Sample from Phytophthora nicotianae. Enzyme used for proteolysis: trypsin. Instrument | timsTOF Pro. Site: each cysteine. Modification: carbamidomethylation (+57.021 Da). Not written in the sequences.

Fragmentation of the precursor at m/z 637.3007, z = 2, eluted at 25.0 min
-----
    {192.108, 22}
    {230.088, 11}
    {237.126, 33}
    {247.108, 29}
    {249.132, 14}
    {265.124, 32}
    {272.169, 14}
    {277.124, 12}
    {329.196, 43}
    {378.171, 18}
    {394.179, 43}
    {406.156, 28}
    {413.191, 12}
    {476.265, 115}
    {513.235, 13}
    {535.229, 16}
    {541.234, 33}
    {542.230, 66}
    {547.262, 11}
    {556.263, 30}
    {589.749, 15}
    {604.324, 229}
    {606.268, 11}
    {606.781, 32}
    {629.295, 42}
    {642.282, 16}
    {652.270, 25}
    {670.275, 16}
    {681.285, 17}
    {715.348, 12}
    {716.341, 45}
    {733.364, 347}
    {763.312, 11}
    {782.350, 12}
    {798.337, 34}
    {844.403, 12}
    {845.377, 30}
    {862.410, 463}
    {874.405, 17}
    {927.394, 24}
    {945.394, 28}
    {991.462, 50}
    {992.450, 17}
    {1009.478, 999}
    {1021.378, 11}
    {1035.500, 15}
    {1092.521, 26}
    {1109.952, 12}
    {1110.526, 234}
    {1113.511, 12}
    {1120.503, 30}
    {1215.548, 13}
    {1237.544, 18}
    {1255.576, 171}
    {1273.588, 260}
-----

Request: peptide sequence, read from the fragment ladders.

Precursor neutral mass is 1272.587 Da (m/z 637.3007, charge state 2+).

y series | from C-terminus | start H2O + H+ (19.018):
y2 272.169: +253.151 = a mass that would fit P + R
y3 329.196: +57.027 = G
y4 476.265: +147.069 = F
y5 604.324: +128.059 = Q
y6 733.364: +129.040 = E
y7 862.410: +129.046 = E
y8 1009.478: +147.068 = F
y9 1110.526: +101.048 = T
The whole peptide (MH+) lies 163.07 above the last y ion, matching Y

From the N-terminus, the b series, with one proton (1.007) as its origin:
b2 265.124: +264.117 = a mass that would fit T + Y
b4 541.234: +276.110 = a mass that would fit E + F
b5 670.275: +129.041 = E
b6 798.337: +128.062 = Q
b7 945.394: +147.057 = F
MH+ - H2O - last b ion: 310.19 = a gap (residues unknown)

Sequence with mass gaps: YTFEEQFG[gap 253.151].

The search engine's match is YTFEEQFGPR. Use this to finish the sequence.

Gap 253.151 -> PR (253.154)
Its calculated mass is 1272.578 Da, and the precursor gives 1272.587.

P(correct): 99%
Assigned peaks:
ion	m/z
y2	272.169
y3	329.196
y4	476.265
y5	604.324
y6	733.364
y7	862.410
y8	1009.478
y9	1110.526
b2	265.124
b4	541.234
b5	670.275
b6	798.337
b7	945.394
y6-H2O	715.348
y6-NH3	716.341
y7-H2O	844.403
y7-NH3	845.377
y8-H2O	991.462
y8-NH3	992.450
y9-H2O	1092.521
y9-NH3^2	547.262
b2-H2O	247.108
b3-H2O	394.179
b5-H2O	652.270
b7-H2O	927.394
a2	237.126
a4	513.235
a5	642.282
prec	1273.588
internal-TFE	378.171